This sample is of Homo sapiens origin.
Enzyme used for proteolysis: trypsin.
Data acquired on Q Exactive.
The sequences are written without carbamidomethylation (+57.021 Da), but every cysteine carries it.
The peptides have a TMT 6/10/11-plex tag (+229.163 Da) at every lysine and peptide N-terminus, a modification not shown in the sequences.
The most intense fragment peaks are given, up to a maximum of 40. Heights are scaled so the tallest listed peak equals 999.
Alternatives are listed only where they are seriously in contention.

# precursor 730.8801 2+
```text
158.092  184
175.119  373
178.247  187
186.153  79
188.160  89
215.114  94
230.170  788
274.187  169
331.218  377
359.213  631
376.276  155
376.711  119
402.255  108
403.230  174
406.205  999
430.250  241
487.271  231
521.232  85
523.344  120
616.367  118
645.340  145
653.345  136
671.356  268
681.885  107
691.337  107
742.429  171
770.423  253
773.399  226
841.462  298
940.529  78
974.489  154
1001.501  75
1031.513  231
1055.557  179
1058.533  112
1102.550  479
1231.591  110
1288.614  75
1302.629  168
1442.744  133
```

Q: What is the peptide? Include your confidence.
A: EAGPSVAVDSSGR
Match confidence: very high

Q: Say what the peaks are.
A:
158.092 → y1-17
175.119 → y1
215.114 → y2-17
230.170 → intact tag
331.218 → a1
359.213 → b1
402.255 → a2
406.205 → y4
430.250 → b2
487.271 → b3
521.232 → y5
653.345 → b5-18
671.356 → b5
691.337 → y7
742.429 → a6
770.423 → b6
841.462 → b7
940.529 → b8
974.489 → y10
1031.513 → y11
1055.557 → b9
1102.550 → y12

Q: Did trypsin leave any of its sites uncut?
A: Missed cleavages: none.

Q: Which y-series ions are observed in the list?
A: y1, y4, y5, y7, y10, y11 and y12.